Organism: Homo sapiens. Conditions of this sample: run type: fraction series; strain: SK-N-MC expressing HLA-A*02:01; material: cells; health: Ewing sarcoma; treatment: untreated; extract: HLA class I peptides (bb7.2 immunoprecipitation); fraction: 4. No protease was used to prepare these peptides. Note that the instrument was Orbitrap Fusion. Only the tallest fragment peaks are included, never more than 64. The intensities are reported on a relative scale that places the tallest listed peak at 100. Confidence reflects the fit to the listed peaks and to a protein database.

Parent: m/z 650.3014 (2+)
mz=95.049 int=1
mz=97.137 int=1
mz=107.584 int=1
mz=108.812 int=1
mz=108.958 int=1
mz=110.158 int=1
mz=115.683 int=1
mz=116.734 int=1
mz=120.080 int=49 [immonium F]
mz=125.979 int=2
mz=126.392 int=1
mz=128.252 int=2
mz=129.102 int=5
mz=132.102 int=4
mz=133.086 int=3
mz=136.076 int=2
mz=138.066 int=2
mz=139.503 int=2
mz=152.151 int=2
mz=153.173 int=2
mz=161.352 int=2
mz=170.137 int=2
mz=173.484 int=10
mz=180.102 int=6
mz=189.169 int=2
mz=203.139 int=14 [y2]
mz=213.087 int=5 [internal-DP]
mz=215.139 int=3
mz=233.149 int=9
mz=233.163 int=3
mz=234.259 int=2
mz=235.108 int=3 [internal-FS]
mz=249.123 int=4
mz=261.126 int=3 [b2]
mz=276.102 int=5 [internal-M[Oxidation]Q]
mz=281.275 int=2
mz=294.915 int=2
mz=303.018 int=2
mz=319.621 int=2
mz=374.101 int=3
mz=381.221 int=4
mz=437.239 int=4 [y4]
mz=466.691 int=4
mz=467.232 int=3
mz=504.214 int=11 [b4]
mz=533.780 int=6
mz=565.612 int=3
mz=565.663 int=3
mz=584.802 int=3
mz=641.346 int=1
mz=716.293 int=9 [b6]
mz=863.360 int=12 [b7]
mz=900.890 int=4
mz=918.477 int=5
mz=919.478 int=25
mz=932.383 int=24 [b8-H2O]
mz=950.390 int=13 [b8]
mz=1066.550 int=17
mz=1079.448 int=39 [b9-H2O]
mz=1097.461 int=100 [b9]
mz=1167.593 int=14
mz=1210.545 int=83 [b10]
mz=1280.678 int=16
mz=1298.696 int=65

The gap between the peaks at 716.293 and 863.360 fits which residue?
The gap comes to 147.067. The residue that fits is phenylalanine (F), residue mass 147.068.

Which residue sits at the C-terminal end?
Alanine (A).

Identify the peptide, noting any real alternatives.
IM[Oxidation]QDPDFSFLA (0.99)

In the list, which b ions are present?
b2, b4, b6, b7, b8, b9 and b10.

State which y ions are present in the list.
y2 and y4.